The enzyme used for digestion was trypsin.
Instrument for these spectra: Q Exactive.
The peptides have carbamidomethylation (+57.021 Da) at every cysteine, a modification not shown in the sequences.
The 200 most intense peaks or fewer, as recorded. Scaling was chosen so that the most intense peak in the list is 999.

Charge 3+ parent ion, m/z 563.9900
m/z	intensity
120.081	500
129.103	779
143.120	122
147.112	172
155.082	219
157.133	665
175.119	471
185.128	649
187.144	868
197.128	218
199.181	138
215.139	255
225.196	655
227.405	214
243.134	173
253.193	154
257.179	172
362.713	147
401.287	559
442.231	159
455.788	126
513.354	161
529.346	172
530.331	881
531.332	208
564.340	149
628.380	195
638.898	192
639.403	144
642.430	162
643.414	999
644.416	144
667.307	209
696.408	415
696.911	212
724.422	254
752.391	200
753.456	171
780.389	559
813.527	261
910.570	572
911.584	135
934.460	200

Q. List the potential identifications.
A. TLEEHGLPGLLELLR - 0.99

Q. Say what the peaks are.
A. int PG (155.082), y1+ (175.119), a2+ (187.144), b2-H2O+ (197.128), b2+ (215.139), int LE (243.134), y3+ (401.287), y8++ (455.788), y4+ (530.331), y4+ isotope (531.332), y5+ (643.414), y5+ isotope (644.416), b6+ (667.307), a7+ (752.391), b7+ (780.389), y7+ (813.527), y8+ (910.570), b9+ (934.460)

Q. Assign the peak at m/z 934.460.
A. m/z 934.460 is due to b9+, that is, the first 9 residues (TLEEHGLPG), charge 1+.

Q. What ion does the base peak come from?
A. m/z 643.414 is due to y5+, that is, the last 5 residues (LELLR), charge 1+.

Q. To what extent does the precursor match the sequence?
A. Calculation gives m/z 563.9893, hence an error of +1.2 ppm.